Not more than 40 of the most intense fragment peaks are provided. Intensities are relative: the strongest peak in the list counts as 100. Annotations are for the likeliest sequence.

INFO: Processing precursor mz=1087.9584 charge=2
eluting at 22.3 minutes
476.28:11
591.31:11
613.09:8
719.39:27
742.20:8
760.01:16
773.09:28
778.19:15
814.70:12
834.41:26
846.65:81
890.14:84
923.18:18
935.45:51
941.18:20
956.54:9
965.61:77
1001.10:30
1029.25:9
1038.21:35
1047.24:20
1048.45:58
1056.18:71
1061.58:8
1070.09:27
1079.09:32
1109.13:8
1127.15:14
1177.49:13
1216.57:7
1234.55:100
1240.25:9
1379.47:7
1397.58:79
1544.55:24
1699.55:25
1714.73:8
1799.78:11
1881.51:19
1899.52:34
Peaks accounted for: 476.28 -> y_5 | 965.61 -> y_10 | 591.31 -> b_5 | 1899.52 -> b_20 | 1061.58 -> b_11-NH3
Candidates:
1. DMRMGGGGAMNMGDPYGSGGQK at M+1 | very weak
2. SSQESGEETGSQENHPQESK | very weak
Different peptides fit this precursor.
Precursor neutral mass: 2173.902 Da (M+1 peak)

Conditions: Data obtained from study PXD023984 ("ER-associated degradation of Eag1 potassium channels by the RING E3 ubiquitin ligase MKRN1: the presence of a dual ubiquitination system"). Species of origin: Homo sapiens. Sample conditions: strain: HEK293T; material: cells; genotype: Eag1 (KCNH1) overexpression; treatment: MG132; dose: 10 µM; time: 6 h; extract: anti-Eag1 immunoprecipitate, SDS-PAGE gel band, in-gel trypsin digest; method: nanoLC-MS/MS, C18, positive mode, data-dependent CID, Orbitrap. Proteolysis was carried out with trypsin. MS2 resolution: low (0.5 m/z tolerance).